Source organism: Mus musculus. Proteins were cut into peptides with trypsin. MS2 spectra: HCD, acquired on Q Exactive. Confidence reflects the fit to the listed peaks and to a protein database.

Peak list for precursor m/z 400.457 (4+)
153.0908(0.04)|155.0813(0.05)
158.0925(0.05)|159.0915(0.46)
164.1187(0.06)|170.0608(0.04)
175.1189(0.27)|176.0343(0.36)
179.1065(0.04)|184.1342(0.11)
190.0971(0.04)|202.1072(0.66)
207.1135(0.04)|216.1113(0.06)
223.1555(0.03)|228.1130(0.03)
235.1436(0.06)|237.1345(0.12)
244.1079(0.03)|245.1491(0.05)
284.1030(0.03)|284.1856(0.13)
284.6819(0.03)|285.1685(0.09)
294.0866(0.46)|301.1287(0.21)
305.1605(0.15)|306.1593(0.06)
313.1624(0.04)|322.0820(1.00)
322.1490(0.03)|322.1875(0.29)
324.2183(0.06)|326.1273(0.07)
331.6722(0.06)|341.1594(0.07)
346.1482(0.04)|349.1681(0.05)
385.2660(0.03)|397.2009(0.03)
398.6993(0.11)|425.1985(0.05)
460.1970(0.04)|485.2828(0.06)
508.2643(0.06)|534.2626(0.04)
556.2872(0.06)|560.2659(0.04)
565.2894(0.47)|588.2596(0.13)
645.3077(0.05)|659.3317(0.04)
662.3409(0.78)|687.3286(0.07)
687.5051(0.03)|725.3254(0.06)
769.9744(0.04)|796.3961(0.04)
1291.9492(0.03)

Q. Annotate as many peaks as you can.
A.
y1 +R	175.1189
y2 +F	322.1875
y3 +W	508.2643
y4 +G	565.2894
y5 +P	662.3409
y5(2+)	331.6722
b5	556.2872
b6 +M	687.3286
b8(3+) +HI	313.1624
y1-NH3	158.0925
y2-NH3	305.1605
y5-NH3	645.3077
a2	235.1436
a6	659.3317
internal GMH	326.1273
internal PGW	341.1594
internal HVGM	425.1985
imm. W	159.0915

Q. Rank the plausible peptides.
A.
  VYHVGMHIPGWFR (99%)

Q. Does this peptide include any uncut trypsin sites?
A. Missed cleavages: none.

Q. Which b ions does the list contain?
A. b5, b6 and b8.

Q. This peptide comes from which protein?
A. Membrane-associated phosphatidylinositol transfer protein 2 (Pitpnm2, Q6ZPQ6), residues 62 to 74.